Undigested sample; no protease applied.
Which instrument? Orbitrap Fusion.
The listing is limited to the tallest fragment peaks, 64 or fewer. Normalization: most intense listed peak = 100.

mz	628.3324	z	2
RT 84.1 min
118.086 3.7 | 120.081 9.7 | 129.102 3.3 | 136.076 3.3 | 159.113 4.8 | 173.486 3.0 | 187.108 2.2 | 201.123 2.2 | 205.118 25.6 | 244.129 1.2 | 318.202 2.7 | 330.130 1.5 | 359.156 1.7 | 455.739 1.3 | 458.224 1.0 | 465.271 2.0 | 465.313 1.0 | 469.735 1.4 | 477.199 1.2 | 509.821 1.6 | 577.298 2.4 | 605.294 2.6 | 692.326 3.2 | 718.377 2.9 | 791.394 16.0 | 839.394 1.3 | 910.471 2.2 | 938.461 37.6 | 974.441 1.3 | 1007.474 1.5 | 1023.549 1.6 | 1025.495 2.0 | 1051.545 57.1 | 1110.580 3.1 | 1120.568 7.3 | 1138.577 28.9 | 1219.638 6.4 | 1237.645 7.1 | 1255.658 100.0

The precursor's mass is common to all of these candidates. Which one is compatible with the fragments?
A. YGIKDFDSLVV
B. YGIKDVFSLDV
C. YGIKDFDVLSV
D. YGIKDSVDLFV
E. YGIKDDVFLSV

Option E, YGIKDDVFLSV. Count of matched b and y ions: 4 for A, 6 for B, 9 for C, 3 for D and 11 for E.

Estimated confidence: high, 99%
Peak assignments: 118.086 [y1], 120.081 [immonium F], 136.076 [immonium Y], 187.108 [y2-H2O], 201.123 [internal LS], 205.118 [y2], 244.129 [internal KD], 318.202 [y3], 330.130 [internal DDV], 359.156 [internal KDD], 458.224 [internal KDDV], 465.271 [y4], 469.735 [b8²⁺], 477.199 [internal DDVF], 577.298 [b5], 692.326 [b6], 791.394 [b7], 910.471 [a8], 938.461 [b8], 1023.549 [a9], 1051.545 [b9], 1110.580 [a10], 1120.568 [b10-H2O], 1138.577 [b10], 1255.658 [parent]